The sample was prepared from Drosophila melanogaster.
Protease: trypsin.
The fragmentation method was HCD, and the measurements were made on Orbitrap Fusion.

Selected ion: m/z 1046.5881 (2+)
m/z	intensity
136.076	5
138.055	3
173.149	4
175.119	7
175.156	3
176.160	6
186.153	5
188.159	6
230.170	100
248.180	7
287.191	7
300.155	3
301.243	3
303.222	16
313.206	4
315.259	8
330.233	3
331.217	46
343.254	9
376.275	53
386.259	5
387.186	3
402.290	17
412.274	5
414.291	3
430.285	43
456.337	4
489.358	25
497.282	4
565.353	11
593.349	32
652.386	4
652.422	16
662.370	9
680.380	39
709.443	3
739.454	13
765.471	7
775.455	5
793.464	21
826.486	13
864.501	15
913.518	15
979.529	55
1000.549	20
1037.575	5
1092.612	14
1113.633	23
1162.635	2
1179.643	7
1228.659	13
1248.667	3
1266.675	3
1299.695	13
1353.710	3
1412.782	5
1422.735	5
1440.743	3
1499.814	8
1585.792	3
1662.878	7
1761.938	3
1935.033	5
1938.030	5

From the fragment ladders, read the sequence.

The 2+ precursor at m/z 1046.5881 corresponds to a neutral mass of 2091.162 Da.

y series, read from the C-terminus, beginning at water plus a proton (19.018):
y1 376.275: +357.257 = K(+229.16)
y2 489.358: +113.083 = L/I
y3 652.422: +163.064 = Y
y4 739.454: +87.032 = S
y5 826.486: +87.032 = S
y6 913.518: +87.032 = S
y7 1000.549: +87.031 = S
y8 1113.633: +113.084 = L/I
y9 1228.659: +115.026 = D
y10 1299.695: +71.036 = A
y11 1412.782: +113.087 = L/I
y12 1499.814: +87.032 = S
y13 1662.878: +163.064 = Y
y14 1761.938: +99.060 = V
From the last y ion up to MH+: 330.23 = T with the terminal +229.16

Beginning at a proton (1.007), read the b ions from the N-terminus:
b1 331.217: +330.210 = T with the terminal +229.16
b2 430.285: +99.068 = V
b3 593.349: +163.064 = Y
b4 680.380: +87.031 = S
b5 793.464: +113.084 = L/I
b6 864.501: +71.037 = A
b7 979.529: +115.028 = D
b8 1092.612: +113.083 = L/I
b9 1179.643: +87.031 = S
b10 1266.675: +87.032 = S
b11 1353.710: +87.035 = S
b12 1440.743: +87.033 = S
How far from the last b ion to MH+ minus water? 633.42 = a stretch that the mass alone does not identify

Answer: the peptide is (+229.16)-TVYSLADLSSSSYLK(+229.16), with calculated mass 2091.151 Da. Telling L from I takes more than these masses.

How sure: very likely, 90%
Marked peaks: 376.275: y1 +K(+229.16), 489.358: y2 +L, 652.422: y3 +Y, 739.454: y4 +S, 826.486: y5 +S, 913.518: y6 +S, 1000.549: y7 +S, 1113.633: y8 +L, 1228.659: y9 +D, 1299.695: y10 +A, 1412.782: y11 +L, 1499.814: y12 +S, 1662.878: y13 +Y, 1761.938: y14 +V, 331.217: b1 +(+229.16)-T, 430.285: b2 +V, 593.349: b3 +Y, 680.380: b4 +S, 793.464: b5 +L, 864.501: b6 +A, 979.529: b7 +D, 1092.612: b8 +L, 1179.643: b9 +S, 1266.675: b10 +S, 1353.710: b11 +S, 1440.743: b12 +S, 412.274: b2-H2O, 662.370: b4-H2O, 775.455: b5-H2O, 1248.667: b10-H2O, 1422.735: b12-H2O, 1585.792: b13-H2O, 303.222: a1, 402.290: a2, 565.353: a3, 652.386: a4, 765.471: a5, 1037.575: precursor-H2O²⁺, 300.155: int(LAD), 387.186: int(SLAD), 136.076: Imm-Y, 230.170: intact tag